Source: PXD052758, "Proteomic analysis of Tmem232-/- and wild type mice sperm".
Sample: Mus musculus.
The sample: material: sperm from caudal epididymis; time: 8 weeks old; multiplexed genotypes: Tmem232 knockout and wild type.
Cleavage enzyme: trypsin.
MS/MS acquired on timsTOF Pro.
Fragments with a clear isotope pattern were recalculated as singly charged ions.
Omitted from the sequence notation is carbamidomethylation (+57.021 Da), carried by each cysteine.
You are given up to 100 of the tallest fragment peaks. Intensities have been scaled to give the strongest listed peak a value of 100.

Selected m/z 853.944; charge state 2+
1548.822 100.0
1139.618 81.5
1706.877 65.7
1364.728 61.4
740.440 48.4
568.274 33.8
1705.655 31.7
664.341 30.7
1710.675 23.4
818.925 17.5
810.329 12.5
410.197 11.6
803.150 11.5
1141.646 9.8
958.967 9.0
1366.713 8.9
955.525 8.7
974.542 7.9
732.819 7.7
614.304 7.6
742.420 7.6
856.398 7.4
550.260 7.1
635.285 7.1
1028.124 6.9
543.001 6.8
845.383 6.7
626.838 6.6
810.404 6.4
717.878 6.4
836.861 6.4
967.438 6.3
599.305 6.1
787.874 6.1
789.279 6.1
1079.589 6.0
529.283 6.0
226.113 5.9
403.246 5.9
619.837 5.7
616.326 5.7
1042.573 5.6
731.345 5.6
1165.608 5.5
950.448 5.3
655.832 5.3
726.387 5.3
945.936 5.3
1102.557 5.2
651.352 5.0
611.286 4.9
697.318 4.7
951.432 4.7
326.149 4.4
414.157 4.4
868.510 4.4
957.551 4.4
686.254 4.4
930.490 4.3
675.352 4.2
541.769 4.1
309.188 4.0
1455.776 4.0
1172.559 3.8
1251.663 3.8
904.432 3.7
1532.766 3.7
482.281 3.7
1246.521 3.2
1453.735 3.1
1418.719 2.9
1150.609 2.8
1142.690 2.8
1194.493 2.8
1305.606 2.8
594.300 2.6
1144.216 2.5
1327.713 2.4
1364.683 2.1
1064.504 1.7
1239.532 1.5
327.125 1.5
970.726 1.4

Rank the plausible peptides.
{"ASPSPQPSSQPLQINR": "99%"}

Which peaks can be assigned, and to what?
- 740.440: y(6)
- 868.510: y(7)
- 955.525: y(8)
- 1042.573: y(9)
- 1139.618: y(10)
- 1364.728: y(12)
- 726.387: y(13)++
- 1548.822: y(14)
- 568.274: b(6)
- 967.438: b(10)
- 1064.504: b(11)
- 1418.719: b(14)
- 1532.766: b(15)
- 717.878: y(13)-NH3++
- 550.260: b(6)-H2O
- 1706.877: precursor

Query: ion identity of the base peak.
The ion y(14) gives the peak at m/z 1548.822; it corresponds to the last 14 residues (PSPQPSSQPLQINR), charge 1+.